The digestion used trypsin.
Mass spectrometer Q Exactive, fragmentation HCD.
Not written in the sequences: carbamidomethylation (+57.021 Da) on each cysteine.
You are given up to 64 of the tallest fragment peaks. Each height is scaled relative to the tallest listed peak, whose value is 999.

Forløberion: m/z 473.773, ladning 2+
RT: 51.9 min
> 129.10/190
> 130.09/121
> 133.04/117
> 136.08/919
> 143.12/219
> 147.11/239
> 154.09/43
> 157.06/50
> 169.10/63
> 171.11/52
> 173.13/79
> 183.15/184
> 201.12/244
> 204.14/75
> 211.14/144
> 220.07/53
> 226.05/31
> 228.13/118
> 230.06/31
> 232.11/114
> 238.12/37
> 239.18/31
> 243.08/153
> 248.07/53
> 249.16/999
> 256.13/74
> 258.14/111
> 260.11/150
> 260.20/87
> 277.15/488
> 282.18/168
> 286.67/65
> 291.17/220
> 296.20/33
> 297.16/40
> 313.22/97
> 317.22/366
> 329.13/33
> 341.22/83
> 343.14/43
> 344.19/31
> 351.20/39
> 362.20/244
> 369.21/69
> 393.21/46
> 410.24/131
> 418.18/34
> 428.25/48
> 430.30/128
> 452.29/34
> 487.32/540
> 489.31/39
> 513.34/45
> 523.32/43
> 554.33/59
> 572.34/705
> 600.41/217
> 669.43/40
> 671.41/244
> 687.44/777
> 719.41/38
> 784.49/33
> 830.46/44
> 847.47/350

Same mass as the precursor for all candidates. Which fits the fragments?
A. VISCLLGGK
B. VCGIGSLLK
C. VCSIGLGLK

Candidate C. In terms of matched b and y ions, the counts are 4 for A, 5 for B and 9 for C.

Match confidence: 99%
Ion assignments: 147.11 y1 | 260.20 y2 | 317.22 y3 | 430.30 y4 | 487.32 y5 | 600.41 y6 | 687.44 y7 | 847.47 y8 | 260.11 b2 | 129.10 y1-H2O | 130.09 y1-NH3 | 669.43 y7-H2O | 329.13 b3-H2O | 232.11 a2 | 228.13 internal GLG | 258.14 internal SIG | 341.22 internal IGLG | 418.18 internal CSIG | 133.04 immonium C(cam)